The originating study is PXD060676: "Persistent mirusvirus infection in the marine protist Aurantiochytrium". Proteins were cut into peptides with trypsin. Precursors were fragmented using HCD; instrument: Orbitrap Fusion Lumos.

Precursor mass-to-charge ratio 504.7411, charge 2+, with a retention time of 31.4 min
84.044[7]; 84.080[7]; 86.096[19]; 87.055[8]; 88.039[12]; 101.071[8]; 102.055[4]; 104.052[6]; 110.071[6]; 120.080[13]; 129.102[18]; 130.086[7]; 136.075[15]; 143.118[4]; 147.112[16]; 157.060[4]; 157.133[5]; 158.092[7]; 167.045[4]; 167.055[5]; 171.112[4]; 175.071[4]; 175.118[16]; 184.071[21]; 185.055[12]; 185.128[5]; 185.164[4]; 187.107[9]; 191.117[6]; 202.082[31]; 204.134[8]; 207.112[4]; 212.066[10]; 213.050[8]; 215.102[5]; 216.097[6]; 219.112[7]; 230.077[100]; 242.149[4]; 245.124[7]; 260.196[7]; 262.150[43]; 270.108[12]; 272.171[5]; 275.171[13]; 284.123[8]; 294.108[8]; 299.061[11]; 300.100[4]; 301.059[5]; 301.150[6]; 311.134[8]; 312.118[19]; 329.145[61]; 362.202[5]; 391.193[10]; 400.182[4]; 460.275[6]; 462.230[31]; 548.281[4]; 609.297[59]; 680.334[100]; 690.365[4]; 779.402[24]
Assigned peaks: y1 (175.118); y2 (262.150); y3 (391.193); y4 (462.230); y5 (609.297); y6 (680.334); y7 (779.402); b2 (230.077); b3 (329.145); b4 (400.182); y1-17 (158.092); y2-17 (245.124); b2-18 (212.066); b2-17 (213.050); b3-18 (311.134); b3-17 (312.118); a1 (87.055); a2 (202.082); a3 (301.150); int VA-28 (143.118); int VA (171.112); int DV-28 (187.107); int AF-28 (191.117); int DV (215.102); int AF (219.112); Imm-E-18 (84.044); Imm-D (88.039); Imm-E (102.055); Imm-F (120.080)
Interpretation: NDVAFAESR (confidence 99%)
Theoretical neutral mass: 1007.4672 Da; Precursor error: +0.4 ppm; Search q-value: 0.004; Measured neutral mass: 1007.468 Da